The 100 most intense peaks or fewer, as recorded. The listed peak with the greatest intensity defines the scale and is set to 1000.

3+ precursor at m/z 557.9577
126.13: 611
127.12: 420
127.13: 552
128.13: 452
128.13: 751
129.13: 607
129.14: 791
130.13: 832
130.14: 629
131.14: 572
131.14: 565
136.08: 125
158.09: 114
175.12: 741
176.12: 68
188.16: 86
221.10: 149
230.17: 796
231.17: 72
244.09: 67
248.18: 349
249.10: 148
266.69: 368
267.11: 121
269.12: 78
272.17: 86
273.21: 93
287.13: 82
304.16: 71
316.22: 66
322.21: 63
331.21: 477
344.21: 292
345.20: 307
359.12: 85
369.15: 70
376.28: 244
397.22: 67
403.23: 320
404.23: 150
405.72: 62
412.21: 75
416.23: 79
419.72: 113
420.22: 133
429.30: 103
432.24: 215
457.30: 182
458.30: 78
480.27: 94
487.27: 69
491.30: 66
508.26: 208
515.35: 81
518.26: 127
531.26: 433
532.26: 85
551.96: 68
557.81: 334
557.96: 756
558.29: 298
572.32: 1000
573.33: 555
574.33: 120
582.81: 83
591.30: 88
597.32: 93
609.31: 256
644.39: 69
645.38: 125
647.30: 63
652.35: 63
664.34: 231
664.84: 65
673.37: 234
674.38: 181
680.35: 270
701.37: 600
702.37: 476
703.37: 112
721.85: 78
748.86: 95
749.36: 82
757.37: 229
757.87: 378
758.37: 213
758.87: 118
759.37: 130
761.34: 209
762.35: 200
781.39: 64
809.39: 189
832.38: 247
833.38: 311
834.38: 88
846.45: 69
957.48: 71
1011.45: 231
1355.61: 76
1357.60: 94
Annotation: 175.12 y1 +R, 266.69 y2^2 +K[TMT6plex], 331.21 y3^2 +E, 432.24 y5^2 +SD, 582.81 y8^2 +TAE, 664.34 y9^2 +Y, 345.20 b1 +[TMT6plex]-D, 508.26 b2 +Y, 609.31 b3 +T, 680.35 b4 +A, 809.39 b5 +E, 1011.45 b7 +SD, 158.09 y1-17, 515.35 y2-17, 644.39 y3-17, 322.21 y3-18^2, 846.45 y5-17, 591.30 b3-18, 480.27 a2, 652.35 a4, 781.39 a5, 551.96 p-18^3, 557.96 p^3, 136.08 imm Y, 230.17 cleaved tag, 126.13 reporter, 127.12 reporter, 127.13 reporter, 128.13 reporter, 128.13 reporter, 129.13 reporter, 129.14 reporter, 130.13 reporter, 130.14 reporter, 131.14 reporter, 131.14 reporter, 176.12 y1 13C, 231.17 cleaved tag 13C, 558.29 p^3 13C, 664.84 y9^2 13C
Leading candidate: [TMT6plex]-DYTAESDEK[TMT6plex]R [firm]
Monoisotopic mass: 1670.8517 Da; Precursor error: -0.3 ppm; Backbone bonds with an ion: 8 of 9; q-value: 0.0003
Probable co-eluting peptide: [TMT6plex]-NIDEHANEDVER (3+), giving 304.16 y2, 403.23 y3, 457.30 b2, 518.26 y4, 572.32 b3, 647.30 y5, 701.37 b4, 761.34 y6, 832.38 y7

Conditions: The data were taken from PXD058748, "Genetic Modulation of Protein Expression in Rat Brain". Sample from Rattus norvegicus. The sample: material: whole brain. The protease used was trypsin. The measurements used Orbitrap Fusion as the mass spectrometer and HCD for fragmentation.